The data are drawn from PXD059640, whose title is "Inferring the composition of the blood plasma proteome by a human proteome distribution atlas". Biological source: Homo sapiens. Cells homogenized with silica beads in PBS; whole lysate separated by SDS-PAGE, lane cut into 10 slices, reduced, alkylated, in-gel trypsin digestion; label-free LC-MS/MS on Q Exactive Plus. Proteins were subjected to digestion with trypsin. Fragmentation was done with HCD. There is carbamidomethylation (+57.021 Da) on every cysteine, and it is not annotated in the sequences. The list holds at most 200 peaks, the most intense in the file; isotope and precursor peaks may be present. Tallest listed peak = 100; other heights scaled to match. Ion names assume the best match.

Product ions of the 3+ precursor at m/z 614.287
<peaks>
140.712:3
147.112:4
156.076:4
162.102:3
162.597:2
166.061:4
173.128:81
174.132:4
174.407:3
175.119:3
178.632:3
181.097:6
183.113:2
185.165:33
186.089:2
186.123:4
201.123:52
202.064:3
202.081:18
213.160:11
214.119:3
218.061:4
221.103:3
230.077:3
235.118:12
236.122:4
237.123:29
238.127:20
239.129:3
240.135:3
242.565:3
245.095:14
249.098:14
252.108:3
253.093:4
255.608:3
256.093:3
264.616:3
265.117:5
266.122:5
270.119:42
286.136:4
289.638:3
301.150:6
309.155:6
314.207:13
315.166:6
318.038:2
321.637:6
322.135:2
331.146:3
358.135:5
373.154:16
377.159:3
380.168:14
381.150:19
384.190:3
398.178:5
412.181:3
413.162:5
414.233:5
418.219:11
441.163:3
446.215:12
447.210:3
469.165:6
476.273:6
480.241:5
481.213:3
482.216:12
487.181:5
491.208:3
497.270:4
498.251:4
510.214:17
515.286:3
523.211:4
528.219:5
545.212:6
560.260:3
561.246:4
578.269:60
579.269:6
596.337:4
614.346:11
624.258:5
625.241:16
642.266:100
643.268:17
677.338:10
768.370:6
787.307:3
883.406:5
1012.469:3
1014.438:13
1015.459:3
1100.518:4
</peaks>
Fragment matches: 270.119 -> y2 +HN; 398.178 -> y3 +Q; 545.212 -> y4 +M(ox); 642.266 -> y5 +P; 321.637 -> y5++; 201.123 -> b2 +SL; 314.207 -> b3 +L; 515.286 -> b5 +SN; 1100.518 -> b11; 252.108 -> y2-H2O; 253.093 -> y2-NH3; 380.168 -> y3-H2O; 381.150 -> y3-NH3; 481.213 -> y4-CH4SO; 578.269 -> y5-CH4SO; 625.241 -> y5-NH3; 289.638 -> y5-CH4SO++; 677.338 -> y6-CH4SO; 183.113 -> b2-H2O; 497.270 -> b5-H2O; 498.251 -> b5-NH3; 596.337 -> b6-H2O; 173.128 -> a2; 186.089 -> int(NA); 186.123 -> int(NV-CO); 202.081 -> int(SN); 214.119 -> int(NV); 230.077 -> int(DN); 238.127 -> int(QH-CO); 245.095 -> int(PM(ox)); 266.122 -> int(QH); 301.150 -> int(SNV); 315.166 -> int(LSN); 358.135 -> int(GDNA); 373.154 -> int(PM(ox)Q); 413.162 -> int(M(ox)QH); 414.233 -> int(LSNV); 510.214 -> int(PM(ox)QH); 174.132 -> a2 isotope; 239.129 -> int(QH-CO) isotope; 322.135 -> y5++ isotope; 579.269 -> y5-CH4SO isotope; 643.268 -> y5 isotope
Best match: SLLSNVEGDNAVPM(ox)QHN
P(correct): 0.99
Elemental formula: C75H121N23O29S
Calculated monoisotopic mass: 1839.8421 Da
Explained intensity: 66%
Cleavages seen: 8 of 16
From protein: Carbonic anhydrase 1 (CA1, P00915)
Location: 229-245
Species: Homo sapiens
Precursor neutral mass: 1839.839 Da
Specificity: one end was not made by the enzyme
Residues whose order the peaks leave open: S1-L2, S4-N5, V6-A11, H16-N17